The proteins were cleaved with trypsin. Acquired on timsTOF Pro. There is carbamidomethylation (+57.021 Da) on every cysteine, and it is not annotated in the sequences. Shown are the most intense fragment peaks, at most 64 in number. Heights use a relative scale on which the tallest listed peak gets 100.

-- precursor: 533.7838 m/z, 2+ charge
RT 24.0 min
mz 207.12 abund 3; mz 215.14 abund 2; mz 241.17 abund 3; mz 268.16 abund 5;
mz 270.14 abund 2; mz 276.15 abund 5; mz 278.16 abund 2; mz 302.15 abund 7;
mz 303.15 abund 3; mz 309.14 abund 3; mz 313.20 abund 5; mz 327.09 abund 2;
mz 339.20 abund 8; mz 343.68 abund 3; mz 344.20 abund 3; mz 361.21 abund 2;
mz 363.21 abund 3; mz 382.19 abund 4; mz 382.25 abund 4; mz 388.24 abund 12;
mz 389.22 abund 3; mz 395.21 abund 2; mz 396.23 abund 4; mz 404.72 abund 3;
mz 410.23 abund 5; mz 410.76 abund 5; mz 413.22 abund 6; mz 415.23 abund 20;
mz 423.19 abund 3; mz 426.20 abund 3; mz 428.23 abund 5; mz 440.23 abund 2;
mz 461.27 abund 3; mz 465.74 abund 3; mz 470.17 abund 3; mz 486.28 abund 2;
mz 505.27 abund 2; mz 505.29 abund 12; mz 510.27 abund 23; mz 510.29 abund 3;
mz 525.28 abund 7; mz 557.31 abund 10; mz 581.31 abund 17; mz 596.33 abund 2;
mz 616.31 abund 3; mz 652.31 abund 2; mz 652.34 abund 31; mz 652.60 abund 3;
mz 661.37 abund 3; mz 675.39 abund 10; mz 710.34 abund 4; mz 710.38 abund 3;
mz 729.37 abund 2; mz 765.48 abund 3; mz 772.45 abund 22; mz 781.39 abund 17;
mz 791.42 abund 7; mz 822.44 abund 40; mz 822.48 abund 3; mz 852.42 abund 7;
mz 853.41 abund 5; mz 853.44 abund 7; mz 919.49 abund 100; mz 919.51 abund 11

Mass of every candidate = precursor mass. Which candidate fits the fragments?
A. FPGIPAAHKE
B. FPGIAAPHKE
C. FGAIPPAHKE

FPGIAAPHKE, candidate B.

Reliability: 99%
Fragment annotation: 268.16 (int. PGI); 276.15 (y2); 302.15 (b3); 339.20 (int. PGIA); 363.21 (int. PHK); 395.21 (y3-H2O); 413.22 (y3); 415.23 (b4); 510.27 (y4); 525.28 (p-NH3 2+); 557.31 (b6); 581.31 (y5); 652.34 (y6); 791.42 (b8); 822.44 (y8); 919.49 (y9); 919.51 (b9)